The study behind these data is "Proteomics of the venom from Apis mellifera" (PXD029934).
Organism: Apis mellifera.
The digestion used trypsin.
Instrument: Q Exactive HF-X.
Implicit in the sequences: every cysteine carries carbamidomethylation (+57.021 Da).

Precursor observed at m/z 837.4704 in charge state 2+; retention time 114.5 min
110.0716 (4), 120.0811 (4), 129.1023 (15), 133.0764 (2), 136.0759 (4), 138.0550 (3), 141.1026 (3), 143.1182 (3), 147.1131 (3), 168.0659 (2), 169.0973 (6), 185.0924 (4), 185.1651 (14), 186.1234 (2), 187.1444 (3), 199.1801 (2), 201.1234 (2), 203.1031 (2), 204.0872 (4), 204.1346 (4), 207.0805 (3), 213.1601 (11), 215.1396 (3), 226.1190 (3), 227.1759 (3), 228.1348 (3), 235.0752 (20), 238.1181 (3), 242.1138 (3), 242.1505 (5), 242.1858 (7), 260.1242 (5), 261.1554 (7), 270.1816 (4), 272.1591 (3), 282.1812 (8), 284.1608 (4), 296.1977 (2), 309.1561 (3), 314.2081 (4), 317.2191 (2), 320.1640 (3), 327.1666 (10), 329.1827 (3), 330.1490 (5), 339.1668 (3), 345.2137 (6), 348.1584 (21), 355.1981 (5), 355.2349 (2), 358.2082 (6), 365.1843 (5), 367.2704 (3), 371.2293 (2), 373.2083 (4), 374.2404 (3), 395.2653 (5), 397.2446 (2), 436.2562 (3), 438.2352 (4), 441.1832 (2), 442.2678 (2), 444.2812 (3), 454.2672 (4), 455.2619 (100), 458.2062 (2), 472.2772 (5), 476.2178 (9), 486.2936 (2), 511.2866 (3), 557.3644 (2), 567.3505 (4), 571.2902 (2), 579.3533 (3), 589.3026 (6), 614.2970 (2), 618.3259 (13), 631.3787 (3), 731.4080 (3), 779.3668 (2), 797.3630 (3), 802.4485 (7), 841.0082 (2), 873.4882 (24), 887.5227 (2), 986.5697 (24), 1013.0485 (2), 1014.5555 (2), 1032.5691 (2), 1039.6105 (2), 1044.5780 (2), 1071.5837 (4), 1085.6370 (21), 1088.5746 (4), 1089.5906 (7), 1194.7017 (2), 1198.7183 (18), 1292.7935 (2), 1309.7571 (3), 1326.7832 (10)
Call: M(ox)SLQLVLAALYPPNK [99%]
Monoisotopic mass: 1672.9222 Da
Bonds covered: 13 of 14
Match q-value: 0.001
Neutral mass: 1672.926 Da
Peak annotations:
y4	455.2619
y9	986.5697
y8	873.4882
y10	1085.6370
b3	348.1584
b2	235.0752
y11	1198.7183
y1-H2O	129.1023
internal LV-CO	185.1651
y5	618.3259
internal LV	213.1601
y12	1326.7832
b4	476.2178
y2	261.1554
y7	802.4485
y3	358.2082
b5	589.3026
b3-H2O	330.1490
internal LQ	242.1505
b3-CH4SO	284.1608
imm(Y)	136.0759
y4-NH3	438.2352
y12-NH3	1309.7571
y1	147.1131
a2	207.0805
internal SLQ	329.1827
internal PPN	309.1561
y6	731.4080
a3	320.1640
internal LQL	355.2349
b5-H2O	571.2902
internal SLQL	442.2678
internal SL	201.1234
b4-H2O	458.2062